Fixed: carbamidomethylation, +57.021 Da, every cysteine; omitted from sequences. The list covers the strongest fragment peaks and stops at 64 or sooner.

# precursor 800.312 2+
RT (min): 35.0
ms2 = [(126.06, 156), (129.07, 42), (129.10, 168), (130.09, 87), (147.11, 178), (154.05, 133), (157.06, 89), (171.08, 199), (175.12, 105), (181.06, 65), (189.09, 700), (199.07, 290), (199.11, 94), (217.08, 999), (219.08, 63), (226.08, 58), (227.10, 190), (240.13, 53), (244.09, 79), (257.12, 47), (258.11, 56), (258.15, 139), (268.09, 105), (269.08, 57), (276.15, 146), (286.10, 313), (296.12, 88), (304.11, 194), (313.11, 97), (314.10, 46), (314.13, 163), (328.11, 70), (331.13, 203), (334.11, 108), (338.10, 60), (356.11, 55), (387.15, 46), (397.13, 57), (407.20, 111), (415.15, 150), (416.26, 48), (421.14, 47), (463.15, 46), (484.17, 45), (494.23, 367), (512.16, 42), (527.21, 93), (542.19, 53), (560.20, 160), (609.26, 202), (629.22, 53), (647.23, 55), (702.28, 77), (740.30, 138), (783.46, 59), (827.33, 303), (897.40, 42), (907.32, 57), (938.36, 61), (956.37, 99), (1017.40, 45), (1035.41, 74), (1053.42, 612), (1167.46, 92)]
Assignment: SESENPESMDSMEK, 0.99
PTMs: none; Monoisotopic mass: 1598.6076 Da; Bond coverage: 12 of 13; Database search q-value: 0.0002; Source protein: Lipoprotein (TDE_2390, Q73JM7)
Annotation: 217.08 b(2)+ | 189.09 a(2)+ | 1053.42 y(9)+ | 494.23 y(4)+ | 286.10 b(3)-H2O+ | 827.33 y(7)+ | 199.07 b(2)-H2O+ | 331.13 int. SEN | 609.26 y(5)+ | 304.11 b(3)+ | 227.10 int. PE | 147.11 y(1)+ | 129.10 y(1)-H2O+ | 314.13 int. PES | 560.20 int. PESMD | 415.15 b(4)-H2O+ | 276.15 y(2)+ | 258.15 y(2)-H2O+ | 740.30 y(6)+ | 407.20 y(3)+ | 334.11 int. SMD | 956.37 y(8)+ | 313.11 int. SEN-H2O | 199.11 int. PE-CO | 527.21 y(9)++ | 1167.46 y(10)+ | 296.12 int. PES-H2O | 130.09 y(1)-NH3+ | 244.09 int. EN | 1035.41 y(9)-H2O+ | 219.08 int. SM | 938.36 y(8)-H2O+ | 226.08 int. EN-H2O | 647.23 int. PESMDS | 421.14 int. SMDS | 463.15 int. ESMD

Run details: organism=Treponema denticola ATCC 35405. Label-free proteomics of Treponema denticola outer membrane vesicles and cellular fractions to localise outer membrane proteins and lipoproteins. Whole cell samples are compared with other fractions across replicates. SDS-PAGE for 6 min, in-gel trypsin digestion, Orbitrap (Q Exactive) LC-MS/MS, label-free quantification with MaxQuant. The sample: strain: ATCC 35405. Digestion: trypsin. What were the spectra measured on? Q Exactive.